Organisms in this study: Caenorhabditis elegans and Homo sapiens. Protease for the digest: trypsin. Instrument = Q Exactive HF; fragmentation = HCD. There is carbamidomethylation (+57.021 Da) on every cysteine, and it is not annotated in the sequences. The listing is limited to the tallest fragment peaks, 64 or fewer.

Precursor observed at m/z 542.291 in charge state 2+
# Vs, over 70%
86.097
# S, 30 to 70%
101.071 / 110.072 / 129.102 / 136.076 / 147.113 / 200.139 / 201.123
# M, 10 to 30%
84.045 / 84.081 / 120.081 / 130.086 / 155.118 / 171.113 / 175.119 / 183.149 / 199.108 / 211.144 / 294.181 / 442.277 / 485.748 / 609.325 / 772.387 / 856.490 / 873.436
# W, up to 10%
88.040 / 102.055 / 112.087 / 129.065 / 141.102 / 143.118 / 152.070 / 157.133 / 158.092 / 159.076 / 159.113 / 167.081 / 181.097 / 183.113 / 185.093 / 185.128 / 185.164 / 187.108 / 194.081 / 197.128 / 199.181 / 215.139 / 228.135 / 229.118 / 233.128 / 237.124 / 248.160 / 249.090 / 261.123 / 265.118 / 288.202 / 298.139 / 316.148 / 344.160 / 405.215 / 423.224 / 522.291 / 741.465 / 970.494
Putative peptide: LPTYSVEFK
ID confidence: very strong, 99%
Modifications: none
Chemical formula: C52H78N10O15
Explained intensity: 65%
Observed mass: 1082.567 Da
Order taken from the database: none
Assigned peaks: y1 (147.113) | y2 (294.181) | y3 (423.224) | y4 (522.291) | y5 (609.325) | y6 (772.387) | y7 (873.436) | y8 (970.494) | y8(2+) (485.748) | b2 (211.144) | y1-H2O (129.102) | y1-NH3 (130.086) | y3-H2O (405.215) | a2 (183.149) | int SV-CO (159.113) | int PT-CO (171.113) | int PT-H2O (181.097) | int SV (187.108) | int PT (199.108) | int VE-CO (201.123) | int VE (229.118) | int TY-CO (237.124) | int TY (265.118) | int SVE-H2O (298.139) | int SVE (316.148) | Imm-E-H2O (84.045) | Imm-K-NH3 (84.081) | Imm-L/I (86.097) | Imm-E (102.055) | Imm-F (120.081) | Imm-Y (136.076)